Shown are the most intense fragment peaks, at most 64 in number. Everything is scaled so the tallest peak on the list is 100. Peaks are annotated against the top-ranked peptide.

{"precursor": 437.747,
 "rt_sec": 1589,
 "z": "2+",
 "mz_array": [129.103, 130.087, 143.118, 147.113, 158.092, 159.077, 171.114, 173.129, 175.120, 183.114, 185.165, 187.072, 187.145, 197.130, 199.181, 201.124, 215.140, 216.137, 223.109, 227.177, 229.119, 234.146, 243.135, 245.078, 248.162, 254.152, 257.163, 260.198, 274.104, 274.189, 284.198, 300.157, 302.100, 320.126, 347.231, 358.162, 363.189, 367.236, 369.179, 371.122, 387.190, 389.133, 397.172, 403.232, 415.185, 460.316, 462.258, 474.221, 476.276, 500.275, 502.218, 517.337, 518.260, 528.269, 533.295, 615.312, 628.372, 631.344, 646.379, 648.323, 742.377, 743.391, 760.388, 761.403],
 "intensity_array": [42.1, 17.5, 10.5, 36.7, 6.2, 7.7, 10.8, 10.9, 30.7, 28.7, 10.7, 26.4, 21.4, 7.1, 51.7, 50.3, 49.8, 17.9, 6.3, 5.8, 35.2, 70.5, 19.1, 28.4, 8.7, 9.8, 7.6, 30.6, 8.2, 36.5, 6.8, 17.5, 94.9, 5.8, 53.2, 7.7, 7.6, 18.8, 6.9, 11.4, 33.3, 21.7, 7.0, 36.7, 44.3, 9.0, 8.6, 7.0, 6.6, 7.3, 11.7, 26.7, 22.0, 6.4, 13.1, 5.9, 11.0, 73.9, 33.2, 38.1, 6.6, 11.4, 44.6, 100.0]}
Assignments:
mz,ion
147.113,y1
234.146,y2
347.231,y3
460.316,y4
517.337,y5
646.379,y6
761.403,y7
229.119,b2
358.162,b3
415.185,b4
528.269,b5
129.103,y1-18
130.087,y1-17
216.137,y2-18
628.372,y6-18
743.391,y7-18
397.172,b4-18
201.124,a2
387.190,a4
500.275,a5
284.198,GLL internal
300.157,EGL internal
302.100,DEG internal
Rank 1: IDEGLLSK
Match confidence: 99%
Backbone bonds with an ion: 7 of 7 | Protein match: Dolichyl-diphosphooligosaccharide--protein glycosyltransferase subunit 2 (OstDelta, Q7K110) | Position in protein: 105-112 | Species: Drosophila melanogaster | Measured neutral mass: 873.479 Da

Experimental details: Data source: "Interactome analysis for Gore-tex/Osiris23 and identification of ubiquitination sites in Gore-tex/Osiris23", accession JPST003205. Sample: Drosophila melanogaster. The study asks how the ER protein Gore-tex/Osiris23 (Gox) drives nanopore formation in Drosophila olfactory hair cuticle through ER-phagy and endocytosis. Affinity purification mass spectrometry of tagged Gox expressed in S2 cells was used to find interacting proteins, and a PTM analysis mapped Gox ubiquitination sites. Recorded for this sample: strain: Schneider 2 (S2) cells; material: cultured cells; medium: Sf-900II serum-free medium. The peptides result from digestion with trypsin.